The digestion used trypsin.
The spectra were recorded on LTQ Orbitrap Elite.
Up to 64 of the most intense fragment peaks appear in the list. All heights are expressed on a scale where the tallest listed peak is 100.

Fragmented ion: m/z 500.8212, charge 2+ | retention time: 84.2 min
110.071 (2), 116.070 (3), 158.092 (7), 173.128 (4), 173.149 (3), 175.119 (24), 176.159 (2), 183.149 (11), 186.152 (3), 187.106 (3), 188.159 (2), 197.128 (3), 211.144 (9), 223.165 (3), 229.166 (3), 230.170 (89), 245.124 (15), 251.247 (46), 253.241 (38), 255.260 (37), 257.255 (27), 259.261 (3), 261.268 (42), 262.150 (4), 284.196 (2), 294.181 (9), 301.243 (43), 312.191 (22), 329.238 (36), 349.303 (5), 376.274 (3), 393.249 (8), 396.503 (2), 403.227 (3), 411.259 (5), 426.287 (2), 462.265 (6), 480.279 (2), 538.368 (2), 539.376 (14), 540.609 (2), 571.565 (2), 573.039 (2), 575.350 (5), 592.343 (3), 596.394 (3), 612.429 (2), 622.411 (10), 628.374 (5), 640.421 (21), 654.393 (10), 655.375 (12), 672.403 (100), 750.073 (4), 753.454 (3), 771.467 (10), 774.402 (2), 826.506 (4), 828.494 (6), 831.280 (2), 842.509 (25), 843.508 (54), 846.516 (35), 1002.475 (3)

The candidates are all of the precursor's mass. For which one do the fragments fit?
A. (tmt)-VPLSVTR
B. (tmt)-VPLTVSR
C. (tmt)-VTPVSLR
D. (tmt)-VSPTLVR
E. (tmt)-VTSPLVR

Select B ((tmt)-VPLTVSR). Matched b and y ion counts: 7 for A, 9 for B, 3 for C, 3 for D and 3 for E.

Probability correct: 99%
Annotated peaks: y1 at 175.119 | y2 at 262.150 | y4 at 462.265 | y5 at 575.350 | y6 at 672.403 | b1 at 329.238 | b2 at 426.287 | b3 at 539.376 | b4 at 640.421 | y1-NH3 at 158.092 | y2-NH3 at 245.124 | y6-H2O at 654.393 | y6-NH3 at 655.375 | b4-H2O at 622.411 | a1 at 301.243 | a4 at 612.429 | PLT-H2O internal at 294.181 | PLT internal at 312.191 | PLTV internal at 411.259 | intact tag at 230.170